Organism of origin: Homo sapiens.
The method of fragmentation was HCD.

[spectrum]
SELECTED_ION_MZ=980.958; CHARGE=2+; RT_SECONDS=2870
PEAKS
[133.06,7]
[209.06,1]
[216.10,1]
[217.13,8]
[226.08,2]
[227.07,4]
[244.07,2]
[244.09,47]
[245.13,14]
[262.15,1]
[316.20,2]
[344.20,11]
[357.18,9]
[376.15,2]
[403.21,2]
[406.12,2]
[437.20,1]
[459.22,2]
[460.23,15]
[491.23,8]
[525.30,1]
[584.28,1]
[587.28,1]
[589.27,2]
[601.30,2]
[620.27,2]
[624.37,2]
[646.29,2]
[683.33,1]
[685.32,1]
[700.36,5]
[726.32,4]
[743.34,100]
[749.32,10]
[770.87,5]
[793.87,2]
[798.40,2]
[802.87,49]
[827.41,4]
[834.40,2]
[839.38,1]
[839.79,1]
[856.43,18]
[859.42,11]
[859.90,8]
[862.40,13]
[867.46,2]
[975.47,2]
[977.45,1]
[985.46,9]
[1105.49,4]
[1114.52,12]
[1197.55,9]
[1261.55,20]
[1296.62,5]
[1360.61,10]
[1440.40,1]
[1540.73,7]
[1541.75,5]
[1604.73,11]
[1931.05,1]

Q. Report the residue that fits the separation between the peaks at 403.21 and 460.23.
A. The match is glycine (G): gap 57.02, residue mass 57.02.

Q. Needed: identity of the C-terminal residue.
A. Arginine (R).

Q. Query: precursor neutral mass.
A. 1959.901 Da, where the mass equals 2 times (m/z − 1.00728).

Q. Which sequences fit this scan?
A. DQLPFVM[+15.9949]EELPGEGGNGR
Chance of being right: 99%

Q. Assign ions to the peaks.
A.
m/z 743.34: y(8)
m/z 802.87: y(15)^2+
m/z 244.09: b(2)
m/z 1261.55: y(12)
m/z 856.43: y(9)
m/z 460.23: y(5)
m/z 245.13: int. PF
m/z 1114.52: y(11)
m/z 344.20: int. PFV
m/z 1604.73: y(15)
m/z 859.42: y(16)^2+
m/z 749.32: int. PFVM[+15.9949]EE
m/z 1360.61: y(13)
m/z 1197.55: y(12)-64
m/z 985.46: y(10)
m/z 357.18: b(3)
m/z 217.13: int. PF-28
m/z 491.23: int. PFVM[+15.9949]
m/z 1540.73: y(15)-64
m/z 770.87: y(15)-64^2+
m/z 700.36: b(6)
m/z 1296.62: y(13)-64
m/z 827.41: y(16)-64^2+
m/z 1105.49: b(9)
m/z 227.07: b(2)-17
m/z 726.32: y(8)-17
m/z 620.27: int. PFVM[+15.9949]E
m/z 793.87: y(15)-18^2+
m/z 646.29: y(7)
m/z 226.08: b(2)-18
m/z 589.27: y(6)
m/z 601.30: b(5)
m/z 376.15: int. VM[+15.9949]E
m/z 403.21: y(4)
m/z 216.10: a(2)
m/z 584.28: b(5)-17
m/z 683.33: b(6)-17
m/z 437.20: b(4)-17

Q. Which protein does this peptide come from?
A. Solute carrier family 35 member D3 (SLC35D3, Q5M8T2), residues 328 to 345.

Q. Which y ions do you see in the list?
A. y4, y5, y6, y7, y8, y9, y10, y11, y12, y13, y15 and y16.

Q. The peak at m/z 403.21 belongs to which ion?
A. m/z 403.21 corresponds to y(4), i.e. the last 4 residues (GNGR), charge 1+.

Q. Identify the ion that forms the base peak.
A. Assignment for m/z 743.34: y(8), i.e. the last 8 residues (PGEGGNGR), charge 1+.